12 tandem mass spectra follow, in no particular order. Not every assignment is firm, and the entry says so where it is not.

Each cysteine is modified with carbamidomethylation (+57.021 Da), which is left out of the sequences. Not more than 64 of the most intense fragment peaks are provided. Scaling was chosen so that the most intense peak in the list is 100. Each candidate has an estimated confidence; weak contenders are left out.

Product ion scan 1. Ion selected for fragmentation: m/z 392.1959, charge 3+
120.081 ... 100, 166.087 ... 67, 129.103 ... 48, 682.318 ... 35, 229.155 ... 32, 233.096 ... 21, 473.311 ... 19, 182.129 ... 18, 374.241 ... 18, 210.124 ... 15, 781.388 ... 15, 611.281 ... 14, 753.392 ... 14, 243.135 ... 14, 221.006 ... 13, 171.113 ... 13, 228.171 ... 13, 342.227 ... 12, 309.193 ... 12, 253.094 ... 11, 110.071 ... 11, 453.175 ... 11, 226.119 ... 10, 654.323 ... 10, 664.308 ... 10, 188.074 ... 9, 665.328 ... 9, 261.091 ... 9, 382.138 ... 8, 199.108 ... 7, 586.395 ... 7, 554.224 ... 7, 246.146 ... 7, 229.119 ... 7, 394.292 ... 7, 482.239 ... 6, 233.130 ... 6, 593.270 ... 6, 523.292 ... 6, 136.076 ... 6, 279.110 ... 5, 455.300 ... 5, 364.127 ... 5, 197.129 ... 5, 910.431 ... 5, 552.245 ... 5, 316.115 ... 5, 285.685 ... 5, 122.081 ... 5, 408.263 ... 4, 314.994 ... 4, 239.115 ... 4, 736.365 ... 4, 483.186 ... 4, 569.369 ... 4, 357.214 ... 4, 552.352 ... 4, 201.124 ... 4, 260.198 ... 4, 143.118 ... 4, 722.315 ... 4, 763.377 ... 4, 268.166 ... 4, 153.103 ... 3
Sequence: KTHDEAVEVF (confidence 98%)
Chemical formula: C52H79N13O18
Bond coverage: 6 of 9
From protein: Mitochondrial scaffolding protein 1 (mics-1, Q22638)
Peak annotations: 110.071 is imm. H, 120.081 is imm. F, 166.087 is y1, 316.115 is int DEA, 364.127 is int HDE-H2O, 382.138 is int HDE, 453.175 is int HDEA, 482.239 is b4, 483.186 is int THDE, 593.270 is b5-H2O, 611.281 is b5, 654.323 is a6, 664.308 is b6-H2O, 682.318 is b6, 753.392 is a7, 763.377 is b7-H2O, 781.388 is b7, 910.431 is b8

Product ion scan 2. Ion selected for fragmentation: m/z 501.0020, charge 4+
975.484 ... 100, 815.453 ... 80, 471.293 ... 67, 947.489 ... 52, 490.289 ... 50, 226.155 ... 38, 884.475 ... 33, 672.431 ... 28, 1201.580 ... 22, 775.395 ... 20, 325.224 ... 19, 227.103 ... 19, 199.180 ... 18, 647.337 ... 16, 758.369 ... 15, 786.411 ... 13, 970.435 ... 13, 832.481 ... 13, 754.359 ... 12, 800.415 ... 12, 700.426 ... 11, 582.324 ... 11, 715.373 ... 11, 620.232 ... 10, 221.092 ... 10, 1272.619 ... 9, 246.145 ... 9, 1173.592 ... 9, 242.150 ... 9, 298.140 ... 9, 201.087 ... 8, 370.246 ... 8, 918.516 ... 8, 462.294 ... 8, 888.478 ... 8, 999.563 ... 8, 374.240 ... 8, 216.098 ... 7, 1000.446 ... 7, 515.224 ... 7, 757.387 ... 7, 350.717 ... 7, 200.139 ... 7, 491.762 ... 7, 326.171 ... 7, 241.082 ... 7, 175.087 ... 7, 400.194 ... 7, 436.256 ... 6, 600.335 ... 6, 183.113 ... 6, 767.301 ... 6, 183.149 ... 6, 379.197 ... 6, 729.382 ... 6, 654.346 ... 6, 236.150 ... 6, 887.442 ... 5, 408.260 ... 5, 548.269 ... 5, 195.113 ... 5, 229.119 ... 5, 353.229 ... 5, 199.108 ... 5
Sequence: no peptide assigned

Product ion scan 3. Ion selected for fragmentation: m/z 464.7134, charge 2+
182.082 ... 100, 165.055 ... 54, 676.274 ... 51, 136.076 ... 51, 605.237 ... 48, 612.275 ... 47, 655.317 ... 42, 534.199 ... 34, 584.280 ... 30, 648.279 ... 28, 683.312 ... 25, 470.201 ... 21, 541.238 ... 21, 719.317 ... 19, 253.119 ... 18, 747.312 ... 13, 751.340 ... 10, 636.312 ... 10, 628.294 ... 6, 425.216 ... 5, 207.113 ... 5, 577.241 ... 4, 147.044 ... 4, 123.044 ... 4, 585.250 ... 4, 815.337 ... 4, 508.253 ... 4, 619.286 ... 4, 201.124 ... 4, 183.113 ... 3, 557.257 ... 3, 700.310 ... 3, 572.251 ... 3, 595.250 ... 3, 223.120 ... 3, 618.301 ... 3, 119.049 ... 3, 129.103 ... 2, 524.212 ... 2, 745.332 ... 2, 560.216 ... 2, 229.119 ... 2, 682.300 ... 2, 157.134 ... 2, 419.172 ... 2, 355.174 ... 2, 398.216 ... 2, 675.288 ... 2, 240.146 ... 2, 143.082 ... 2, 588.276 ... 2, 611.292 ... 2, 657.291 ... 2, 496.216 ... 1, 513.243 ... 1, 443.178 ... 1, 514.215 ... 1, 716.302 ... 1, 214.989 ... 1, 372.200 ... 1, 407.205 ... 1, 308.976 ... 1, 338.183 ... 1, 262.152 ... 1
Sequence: LDQM(+15.99)SRY (confidence 98%)
Chemical formula: C38H61N11O14S
Bond coverage: 6 of 6
From protein: Proteasome activator complex subunit 3 (psme-3, Q95PZ7)
Peak annotations: 136.076 is imm. Y, 182.082 is y1, 201.124 is a2, 229.119 is b2, 338.183 is y2, 407.205 is y3-H2O, 425.216 is y3, 508.253 is y4-CH4SO, 572.251 is y4, 636.312 is y5-CH4SO, 682.300 is y5-H2O, 700.310 is y5, 751.340 is y6-CH4SO, 815.337 is y6

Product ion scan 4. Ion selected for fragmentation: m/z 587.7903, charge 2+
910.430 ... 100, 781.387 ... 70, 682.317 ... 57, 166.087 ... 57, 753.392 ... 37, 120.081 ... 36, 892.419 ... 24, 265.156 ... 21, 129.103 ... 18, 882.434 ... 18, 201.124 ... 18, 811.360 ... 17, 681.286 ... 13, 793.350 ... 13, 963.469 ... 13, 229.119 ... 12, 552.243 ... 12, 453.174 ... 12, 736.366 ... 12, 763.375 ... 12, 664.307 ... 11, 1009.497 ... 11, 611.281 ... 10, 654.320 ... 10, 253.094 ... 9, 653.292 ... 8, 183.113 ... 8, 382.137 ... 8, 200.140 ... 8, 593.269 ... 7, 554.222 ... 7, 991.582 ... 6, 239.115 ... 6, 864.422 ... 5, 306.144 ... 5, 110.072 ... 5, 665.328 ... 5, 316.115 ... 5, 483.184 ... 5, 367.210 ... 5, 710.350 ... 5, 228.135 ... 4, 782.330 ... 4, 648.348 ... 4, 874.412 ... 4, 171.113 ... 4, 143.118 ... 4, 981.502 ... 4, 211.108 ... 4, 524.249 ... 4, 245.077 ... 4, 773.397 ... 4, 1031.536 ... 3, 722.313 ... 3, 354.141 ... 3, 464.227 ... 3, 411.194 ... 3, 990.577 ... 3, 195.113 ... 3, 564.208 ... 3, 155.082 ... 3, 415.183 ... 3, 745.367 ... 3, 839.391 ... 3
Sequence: KTHDEAVEVF (confidence 95%)
Chemical formula: C52H79N13O18
Bond coverage: 6 of 9
From protein: Mitochondrial scaffolding protein 1 (mics-1, Q22638)
Peak annotations: 110.072 is imm. H, 120.081 is imm. F, 143.118 is int AV-CO, 166.087 is y1, 171.113 is int AV, 201.124 is int VE-CO, 211.108 is int VE-H2O, 229.119 is int VE, 239.115 is int TH, 245.077 is int DE, 253.094 is int HD, 265.156 is y2, 306.144 is b5 2+, 316.115 is int DEA, 354.141 is int THD, 367.210 is b3, 382.137 is int HDE, 415.183 is int DEAV, 453.174 is int HDEA, 464.227 is b4-H2O, 483.184 is int THDE, 593.269 is b5-H2O, 611.281 is b5, 654.320 is a6, 664.307 is b6-H2O, 682.317 is b6, 753.392 is a7, 763.375 is b7-H2O, 781.387 is b7, 882.434 is a8, 892.419 is b8-H2O, 910.430 is b8, 981.502 is a9, 1009.497 is b9

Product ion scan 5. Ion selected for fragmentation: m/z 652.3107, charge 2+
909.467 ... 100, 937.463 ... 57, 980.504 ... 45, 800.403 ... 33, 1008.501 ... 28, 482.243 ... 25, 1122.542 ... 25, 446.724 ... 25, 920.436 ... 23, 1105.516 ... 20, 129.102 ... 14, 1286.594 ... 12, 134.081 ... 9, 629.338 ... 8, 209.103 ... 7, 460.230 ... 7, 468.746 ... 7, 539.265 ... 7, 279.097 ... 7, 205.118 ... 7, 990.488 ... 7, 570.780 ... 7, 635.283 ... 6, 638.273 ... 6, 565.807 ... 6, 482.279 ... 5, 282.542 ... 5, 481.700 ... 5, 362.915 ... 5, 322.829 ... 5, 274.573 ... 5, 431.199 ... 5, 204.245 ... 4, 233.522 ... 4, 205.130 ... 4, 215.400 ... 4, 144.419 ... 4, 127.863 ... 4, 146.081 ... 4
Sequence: KRNTEGNHANY (confidence 95%)
Chemical formula: C53H82N20O19
Bond coverage: 5 of 10
From protein: VWFA domain-containing protein (CELE_T14B4.3, Q22482)
Peak annotations: 279.097 is y2-NH3, 460.230 is b8-H2O 2+, 629.338 is b5, 800.403 is b7, 909.467 is a8, 920.436 is b8-NH3, 937.463 is b8, 980.504 is a9, 990.488 is b9-H2O, 1008.501 is b9, 1105.516 is b10-NH3, 1122.542 is b10

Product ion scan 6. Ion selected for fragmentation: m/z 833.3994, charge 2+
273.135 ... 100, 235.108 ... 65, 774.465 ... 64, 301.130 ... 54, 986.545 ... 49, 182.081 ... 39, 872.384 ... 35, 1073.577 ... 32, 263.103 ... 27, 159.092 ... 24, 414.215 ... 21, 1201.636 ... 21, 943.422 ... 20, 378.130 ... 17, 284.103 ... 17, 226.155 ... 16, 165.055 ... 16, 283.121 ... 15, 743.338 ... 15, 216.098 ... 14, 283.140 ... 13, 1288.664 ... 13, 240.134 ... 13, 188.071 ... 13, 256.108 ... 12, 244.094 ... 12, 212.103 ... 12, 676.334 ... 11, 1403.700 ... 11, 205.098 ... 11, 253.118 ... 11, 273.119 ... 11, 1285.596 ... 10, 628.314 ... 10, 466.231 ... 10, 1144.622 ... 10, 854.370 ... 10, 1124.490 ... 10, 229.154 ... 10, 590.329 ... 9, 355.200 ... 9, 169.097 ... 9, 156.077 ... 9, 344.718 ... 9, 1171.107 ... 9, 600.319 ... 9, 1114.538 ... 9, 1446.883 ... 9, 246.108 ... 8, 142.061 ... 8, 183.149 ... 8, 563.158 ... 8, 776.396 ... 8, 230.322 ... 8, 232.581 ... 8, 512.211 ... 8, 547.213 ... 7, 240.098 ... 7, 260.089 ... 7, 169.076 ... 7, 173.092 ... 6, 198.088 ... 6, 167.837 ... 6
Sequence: DFDSGASPDKRATLW (confidence 99%)
Chemical formula: C73H108N20O25
Bond coverage: 8 of 14
From protein: D-lactate dehydrogenase (cytochrome) (CELE_F32D8.12, Q8I4K2)
Peak annotations: 159.092 is imm. W, 198.088 is int SGA-H2O, 205.098 is y1, 216.098 is int SGA, 235.108 is a2, 260.089 is int DSG, 263.103 is b2, 378.130 is b3, 774.465 is y6, 986.545 is y8, 1073.577 is y9, 1144.622 is y10, 1201.636 is y11, 1288.664 is y12, 1403.700 is y13

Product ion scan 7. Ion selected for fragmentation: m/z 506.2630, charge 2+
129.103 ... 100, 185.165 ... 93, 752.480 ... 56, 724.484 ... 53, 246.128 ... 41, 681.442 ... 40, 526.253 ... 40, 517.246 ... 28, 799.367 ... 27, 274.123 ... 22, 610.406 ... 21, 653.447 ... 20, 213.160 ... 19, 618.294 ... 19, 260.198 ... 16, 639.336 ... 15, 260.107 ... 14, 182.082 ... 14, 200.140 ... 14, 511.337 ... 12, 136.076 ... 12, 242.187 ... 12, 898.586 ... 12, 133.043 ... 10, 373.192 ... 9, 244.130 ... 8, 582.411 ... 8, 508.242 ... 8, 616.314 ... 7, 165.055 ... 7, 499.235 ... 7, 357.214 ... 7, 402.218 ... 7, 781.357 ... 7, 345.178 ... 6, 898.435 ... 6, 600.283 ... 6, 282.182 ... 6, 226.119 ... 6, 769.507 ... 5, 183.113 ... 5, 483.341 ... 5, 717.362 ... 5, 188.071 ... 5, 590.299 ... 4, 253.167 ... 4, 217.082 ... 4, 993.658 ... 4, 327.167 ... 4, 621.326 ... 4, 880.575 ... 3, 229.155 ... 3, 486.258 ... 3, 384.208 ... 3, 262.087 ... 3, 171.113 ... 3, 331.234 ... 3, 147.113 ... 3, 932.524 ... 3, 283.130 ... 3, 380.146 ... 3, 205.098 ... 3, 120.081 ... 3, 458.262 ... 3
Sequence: IVCLKDTY (confidence 98%)
Chemical formula: C45H74N10O14S
Bond coverage: 6 of 7
From protein: Mitochondrial ornithine transporter 1 (CELE_T10F2.2, Q10050)
Peak annotations: 133.043 is imm. C(cam), 136.076 is imm. Y, 182.082 is y1, 185.165 is a2, 213.160 is b2, 283.130 is y2, 327.167 is int KDT-H2O, 345.178 is int KDT, 357.214 is int LKD, 373.192 is b3, 380.146 is y3-H2O, 402.218 is int CLK, 458.262 is int LKDT, 508.242 is y4-H2O, 517.246 is int CLKD, 526.253 is y4, 621.326 is y5-H2O, 639.336 is y5, 781.357 is y6-H2O, 799.367 is y6, 898.435 is y7

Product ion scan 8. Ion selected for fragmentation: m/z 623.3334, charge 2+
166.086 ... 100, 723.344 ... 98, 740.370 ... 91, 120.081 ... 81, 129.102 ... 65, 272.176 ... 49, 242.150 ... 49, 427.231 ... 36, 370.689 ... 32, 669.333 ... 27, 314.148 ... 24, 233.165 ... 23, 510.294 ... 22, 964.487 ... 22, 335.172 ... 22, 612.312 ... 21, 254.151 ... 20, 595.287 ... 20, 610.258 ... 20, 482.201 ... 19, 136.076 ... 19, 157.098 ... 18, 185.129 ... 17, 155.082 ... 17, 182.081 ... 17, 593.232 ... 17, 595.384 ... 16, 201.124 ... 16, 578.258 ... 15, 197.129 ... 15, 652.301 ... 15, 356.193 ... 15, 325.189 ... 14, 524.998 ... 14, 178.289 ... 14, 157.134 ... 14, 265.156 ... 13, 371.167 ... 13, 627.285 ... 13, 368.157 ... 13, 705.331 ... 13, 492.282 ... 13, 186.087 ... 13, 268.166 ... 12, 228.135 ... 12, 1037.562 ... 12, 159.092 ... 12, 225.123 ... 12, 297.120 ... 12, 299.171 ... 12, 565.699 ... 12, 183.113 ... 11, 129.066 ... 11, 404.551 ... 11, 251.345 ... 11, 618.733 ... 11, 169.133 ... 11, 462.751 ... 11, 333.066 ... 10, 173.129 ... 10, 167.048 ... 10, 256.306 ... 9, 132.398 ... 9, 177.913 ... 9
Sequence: IQNANAGALAGVF (confidence 99%)
Chemical formula: C55H88N16O17
Bond coverage: 8 of 12
From protein: Protein dif-1 (dif-1, Q27257)
Peak annotations: 120.081 is imm. F, 129.066 is int AG, 129.102 is int GV-CO, 157.098 is int GV, 157.134 is int AL-CO, 166.086 is y1, 185.129 is int AL, 186.087 is int NA, 225.123 is b2-NH3, 228.135 is int AGV, 242.150 is b2, 265.156 is y2, 314.148 is int QNA, 356.193 is b3, 371.167 is int NANA, 427.231 is b4, 595.287 is b6-NH3, 612.312 is b6, 652.301 is b7-NH3, 669.333 is b7, 723.344 is b8-NH3, 740.370 is b8, 964.487 is b11-NH3

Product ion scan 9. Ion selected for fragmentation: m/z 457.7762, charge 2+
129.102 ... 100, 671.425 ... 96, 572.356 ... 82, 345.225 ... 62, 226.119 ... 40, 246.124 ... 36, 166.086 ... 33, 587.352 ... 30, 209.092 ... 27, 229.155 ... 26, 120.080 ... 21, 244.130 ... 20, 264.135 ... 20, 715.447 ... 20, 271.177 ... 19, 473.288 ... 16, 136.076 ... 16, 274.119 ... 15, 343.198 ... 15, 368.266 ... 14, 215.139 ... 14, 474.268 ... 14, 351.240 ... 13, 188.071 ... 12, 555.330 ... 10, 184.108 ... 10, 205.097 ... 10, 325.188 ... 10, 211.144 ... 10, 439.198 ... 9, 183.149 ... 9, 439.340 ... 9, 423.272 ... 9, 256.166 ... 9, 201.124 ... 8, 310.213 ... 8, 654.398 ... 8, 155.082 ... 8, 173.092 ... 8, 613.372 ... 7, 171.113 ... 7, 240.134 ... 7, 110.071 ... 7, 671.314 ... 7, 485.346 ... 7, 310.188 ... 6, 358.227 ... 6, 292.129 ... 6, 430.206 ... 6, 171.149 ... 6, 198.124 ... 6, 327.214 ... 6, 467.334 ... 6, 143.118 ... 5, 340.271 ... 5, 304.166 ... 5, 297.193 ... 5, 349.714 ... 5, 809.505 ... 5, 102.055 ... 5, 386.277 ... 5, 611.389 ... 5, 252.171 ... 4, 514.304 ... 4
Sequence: no peptide assigned

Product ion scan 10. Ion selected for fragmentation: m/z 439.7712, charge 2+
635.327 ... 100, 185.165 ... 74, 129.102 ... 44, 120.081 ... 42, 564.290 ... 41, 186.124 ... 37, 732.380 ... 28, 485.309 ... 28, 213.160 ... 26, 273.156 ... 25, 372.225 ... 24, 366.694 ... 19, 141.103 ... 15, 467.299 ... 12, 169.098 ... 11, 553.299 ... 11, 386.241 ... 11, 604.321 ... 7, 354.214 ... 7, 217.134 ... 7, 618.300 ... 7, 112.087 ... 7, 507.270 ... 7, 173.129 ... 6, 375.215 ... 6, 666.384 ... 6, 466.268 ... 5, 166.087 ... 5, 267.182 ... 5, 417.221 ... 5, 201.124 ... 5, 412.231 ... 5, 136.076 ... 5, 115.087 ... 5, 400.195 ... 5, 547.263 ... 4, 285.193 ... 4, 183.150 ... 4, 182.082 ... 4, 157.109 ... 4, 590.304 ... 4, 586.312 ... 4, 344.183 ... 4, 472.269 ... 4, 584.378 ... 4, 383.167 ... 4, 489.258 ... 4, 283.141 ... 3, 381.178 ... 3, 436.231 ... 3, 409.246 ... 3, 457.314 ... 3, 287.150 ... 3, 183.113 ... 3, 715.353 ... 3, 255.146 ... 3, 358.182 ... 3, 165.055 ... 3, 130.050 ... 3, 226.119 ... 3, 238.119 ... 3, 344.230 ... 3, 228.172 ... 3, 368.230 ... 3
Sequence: IVISGKVY (confidence 85%)
Chemical formula: C42H71N9O11
Bond coverage: 5 of 7
From protein: Cytochrome b5 heme-binding domain-containing protein (cytb-5.2, O01816)
Peak annotations: 136.076 is imm. Y, 182.082 is y1, 185.165 is a2, 213.160 is b2, 409.246 is y3, 466.268 is y4, 553.299 is y5, 666.384 is y6

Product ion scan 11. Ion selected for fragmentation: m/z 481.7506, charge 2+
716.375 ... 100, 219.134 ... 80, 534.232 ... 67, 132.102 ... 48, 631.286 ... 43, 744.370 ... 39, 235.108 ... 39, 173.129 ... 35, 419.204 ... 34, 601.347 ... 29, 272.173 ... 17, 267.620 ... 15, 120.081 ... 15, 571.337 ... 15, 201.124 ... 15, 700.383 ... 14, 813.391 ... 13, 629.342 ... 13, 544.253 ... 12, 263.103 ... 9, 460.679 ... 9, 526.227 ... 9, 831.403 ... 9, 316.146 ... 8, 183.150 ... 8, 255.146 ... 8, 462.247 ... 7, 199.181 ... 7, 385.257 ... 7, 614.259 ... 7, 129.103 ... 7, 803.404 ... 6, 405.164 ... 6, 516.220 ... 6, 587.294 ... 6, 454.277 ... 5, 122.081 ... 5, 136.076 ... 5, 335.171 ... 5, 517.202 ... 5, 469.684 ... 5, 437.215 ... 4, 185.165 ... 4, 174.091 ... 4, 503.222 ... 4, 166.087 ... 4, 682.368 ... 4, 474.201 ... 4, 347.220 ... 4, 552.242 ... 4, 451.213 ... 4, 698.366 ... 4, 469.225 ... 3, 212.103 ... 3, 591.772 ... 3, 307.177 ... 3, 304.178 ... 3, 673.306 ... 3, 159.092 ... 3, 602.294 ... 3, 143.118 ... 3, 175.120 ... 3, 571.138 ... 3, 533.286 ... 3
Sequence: DFRDPISL (confidence 95%)
Chemical formula: C43H67N11O14
Bond coverage: 6 of 7
From protein: Serine/threonine-protein phosphatase Pgam5, mitochondrial (pgam-5, Q09422)
Peak annotations: 120.081 is imm. F, 132.102 is y1, 201.124 is y2-H2O, 219.134 is y2, 235.108 is a2, 263.103 is b2, 267.620 is b4 2+, 304.178 is int FR, 316.146 is b5 2+, 419.204 is b3, 516.220 is b4-H2O, 517.202 is b4-NH3, 534.232 is b4, 614.259 is b5-NH3, 631.286 is b5, 716.375 is a6, 744.370 is b6, 803.404 is a7, 813.391 is b7-H2O, 831.403 is b7

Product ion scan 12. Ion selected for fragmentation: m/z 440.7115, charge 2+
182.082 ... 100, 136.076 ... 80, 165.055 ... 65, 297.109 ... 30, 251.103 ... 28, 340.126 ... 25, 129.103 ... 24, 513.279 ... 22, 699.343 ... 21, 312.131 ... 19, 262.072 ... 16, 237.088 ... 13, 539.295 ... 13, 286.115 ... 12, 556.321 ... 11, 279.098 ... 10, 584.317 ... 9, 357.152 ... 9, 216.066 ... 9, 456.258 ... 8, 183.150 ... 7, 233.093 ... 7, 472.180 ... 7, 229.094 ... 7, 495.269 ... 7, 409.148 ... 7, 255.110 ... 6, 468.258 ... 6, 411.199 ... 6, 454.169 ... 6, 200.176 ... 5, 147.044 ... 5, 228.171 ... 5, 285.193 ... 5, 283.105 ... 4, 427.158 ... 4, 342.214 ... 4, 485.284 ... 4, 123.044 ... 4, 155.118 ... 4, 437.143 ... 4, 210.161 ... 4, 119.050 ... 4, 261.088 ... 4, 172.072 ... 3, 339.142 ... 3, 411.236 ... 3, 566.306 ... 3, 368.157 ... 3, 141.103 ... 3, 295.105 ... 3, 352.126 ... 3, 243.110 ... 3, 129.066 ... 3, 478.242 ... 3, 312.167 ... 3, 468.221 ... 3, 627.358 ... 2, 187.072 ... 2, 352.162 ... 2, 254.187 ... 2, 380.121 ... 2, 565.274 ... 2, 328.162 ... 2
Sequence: KVGGNGADY (confidence 99%)
Chemical formula: C37H57N11O14
Bond coverage: 7 of 8
From protein: Probable voltage-dependent anion-selective channel (vdac-1, Q21752)
Peak annotations: 129.066 is int GA, 136.076 is imm. Y, 172.072 is int GN, 182.082 is y1, 187.072 is int AD, 200.176 is a2, 210.161 is b2-H2O, 228.171 is b2, 229.094 is int GGN, 243.110 is int NGA, 279.098 is y2-H2O, 285.193 is b3, 286.115 is int GGNG, 297.109 is y2, 328.162 is int VGGN, 342.214 is b4, 456.258 is b5, 485.284 is a6, 495.269 is b6-H2O, 513.279 is b6, 556.321 is a7, 566.306 is b7-H2O, 584.317 is b7, 699.343 is b8

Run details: The sample under study is from Caenorhabditis elegans. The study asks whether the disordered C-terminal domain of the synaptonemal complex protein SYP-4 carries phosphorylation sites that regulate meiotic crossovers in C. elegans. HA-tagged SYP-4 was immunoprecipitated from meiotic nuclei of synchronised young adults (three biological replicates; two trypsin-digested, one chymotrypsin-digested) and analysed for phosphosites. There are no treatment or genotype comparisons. Meiotic nuclei isolated from young adults; anti-HA immunoprecipitation of SYP-4::HA, SDS-PAGE, in-gel trypsin or chymotrypsin digestion; nanoLC C18 (HSS T3) coupled to Orbitrap Fusion Lumos, positive mode, data-dependent MS/MS; Mascot search with phospho (STY). The protein sample was treated with chymotrypsin for digestion.